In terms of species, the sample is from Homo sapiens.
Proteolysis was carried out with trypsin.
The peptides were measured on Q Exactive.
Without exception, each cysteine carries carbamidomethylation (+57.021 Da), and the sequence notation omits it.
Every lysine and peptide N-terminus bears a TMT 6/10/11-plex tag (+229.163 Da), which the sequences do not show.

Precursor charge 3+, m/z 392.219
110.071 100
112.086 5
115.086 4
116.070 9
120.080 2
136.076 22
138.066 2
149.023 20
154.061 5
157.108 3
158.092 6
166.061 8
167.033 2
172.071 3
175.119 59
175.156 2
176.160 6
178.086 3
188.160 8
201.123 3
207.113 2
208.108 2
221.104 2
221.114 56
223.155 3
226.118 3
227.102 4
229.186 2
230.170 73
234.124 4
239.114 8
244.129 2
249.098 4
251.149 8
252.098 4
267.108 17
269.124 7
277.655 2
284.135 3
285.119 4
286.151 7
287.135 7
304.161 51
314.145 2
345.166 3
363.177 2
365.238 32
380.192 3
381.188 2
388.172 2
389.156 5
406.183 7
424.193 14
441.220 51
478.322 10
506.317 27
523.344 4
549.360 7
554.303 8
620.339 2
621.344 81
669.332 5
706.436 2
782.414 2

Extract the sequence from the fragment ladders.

The precursor is at m/z 392.219, its charge is 3+, and its neutral mass is 1173.635 Da.

Reading the y ions from the C-terminus, with water plus a proton (19.018) as the start:
y1 175.119: +156.101 = R
y2 304.161: +129.042 = E
y3 441.220: +137.059 = H
y4 554.303: +113.083 = L/I
y5 669.332: +115.029 = D
y6 782.414: +113.082 = L/I
Delta mass, final y ion to intact peptide (MH+): 392.23 = Y with the terminal +229.16

b series read N-terminus first; origin at a proton (1.007):
b2 506.317: +505.310 = possibly L/I + Y, after taking off the terminal +229.16
b3 621.344: +115.027 = D

The matched peptide reads YLDIHER and has a calculated mass of 1173.635 Da. The mass differences alone cannot distinguish L from I.

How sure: 99%
Identified fragments:
H immonium	110.071
b3	621.344
whole tag	230.170
y1	175.119
y3(2+)	221.114
y2	304.161
y3	441.220
a1	365.238
b2	506.317
Y immonium	136.076
int HE	267.108
y3-NH3	424.193
a2	478.322
y4	554.303
int HE-CO	239.114
int IH	251.149
y2-NH3	287.135
y2-H2O	286.151
y1-NH3	158.092
R-NH3 immonium	112.086
y5	669.332
int HE-H2O	249.098
y1-H2O	157.108
int IHE	380.192
int IH-CO	223.155
y6	782.414
y4(2+)	277.655